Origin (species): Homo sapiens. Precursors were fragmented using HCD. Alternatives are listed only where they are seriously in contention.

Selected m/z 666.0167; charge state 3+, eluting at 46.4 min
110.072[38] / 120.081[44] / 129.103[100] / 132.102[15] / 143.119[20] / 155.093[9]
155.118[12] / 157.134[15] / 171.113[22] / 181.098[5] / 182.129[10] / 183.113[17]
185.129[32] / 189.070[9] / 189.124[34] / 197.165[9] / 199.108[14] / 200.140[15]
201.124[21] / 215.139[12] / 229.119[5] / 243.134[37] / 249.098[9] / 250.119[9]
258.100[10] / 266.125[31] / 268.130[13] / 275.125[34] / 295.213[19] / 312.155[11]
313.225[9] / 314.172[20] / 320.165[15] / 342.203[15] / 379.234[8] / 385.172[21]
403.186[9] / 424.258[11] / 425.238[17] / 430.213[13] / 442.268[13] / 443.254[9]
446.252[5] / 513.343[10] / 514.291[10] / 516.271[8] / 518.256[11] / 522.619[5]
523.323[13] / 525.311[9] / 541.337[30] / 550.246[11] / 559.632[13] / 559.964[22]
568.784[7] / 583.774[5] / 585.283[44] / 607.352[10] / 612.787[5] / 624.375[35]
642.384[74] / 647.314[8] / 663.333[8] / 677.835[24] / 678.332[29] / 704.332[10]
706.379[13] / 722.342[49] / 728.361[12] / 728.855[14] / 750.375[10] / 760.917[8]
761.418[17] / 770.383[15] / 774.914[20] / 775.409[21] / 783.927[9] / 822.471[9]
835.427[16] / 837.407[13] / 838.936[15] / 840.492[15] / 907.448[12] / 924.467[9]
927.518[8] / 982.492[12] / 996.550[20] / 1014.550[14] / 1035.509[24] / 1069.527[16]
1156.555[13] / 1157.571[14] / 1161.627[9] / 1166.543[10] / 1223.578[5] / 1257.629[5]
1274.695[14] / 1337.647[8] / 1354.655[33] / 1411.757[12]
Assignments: y1+ +L (132.102) | y2+ +G (189.124) | y3+ +M (320.165) | y5+ +HQ (585.283) | y6+ +H (722.342) | y7+ +L (835.427) | y8+ +F (982.492) | y9+ +S (1069.527) | y10+ +S (1156.555) | y12+ +PT (1354.655) | y12++ (677.835) | y13++ +T (728.361) | b2+ +KA (200.140) | b3+ +L (313.225) | b4+ +E (442.268) | b5+ +V (541.337) | b6+ +T (642.384) | b8+ +PT (840.492) | b9+ +S (927.518) | b10+ +S (1014.550) | b11+ +F (1161.627) | b12+ +L (1274.695) | b13+ +H (1411.757) | b13++ (706.379) | b14++ +H (774.914) | b15++ +Q (838.936) | y2-H2O+ (171.113) | y4-H2O+ (430.213) | y12-NH3+ (1337.647) | b2-H2O+ (182.129) | b2-NH3+ (183.113) | b3-H2O+ (295.213) | b4-H2O+ (424.258) | b4-NH3+ (425.238) | b5-H2O+ (523.323) | b6-H2O+ (624.375) | b8-H2O+ (822.471) | b17-NH3++ (924.467) | a5+ (513.343) | int AL-CO (157.134) | int TP-H2O (181.098) | int AL (185.129) | int MG (189.070) | int TP (199.108) | int VT (201.124) | int LE-CO (215.139) | int EV (229.119) | int LE (243.134) | int HQ (266.125) | int HH (275.125) | int ALE (314.172) | int LEV (342.203) | int HHQ (403.186) | int LEVT (443.254) | int LHHQ (516.271) | Imm-H (110.072) | Imm-F (120.081) | y12++ isotope (678.332) | b14++ isotope (775.409)
Leading candidate: KALEVTPTSSFLHHQMGL (99%)
PTMs: none
Monoisotopic mass: 1995.0248 Da
Precursor mass error: +1.7 ppm
Species: Homo sapiens
Measured neutral mass: 1995.028 Da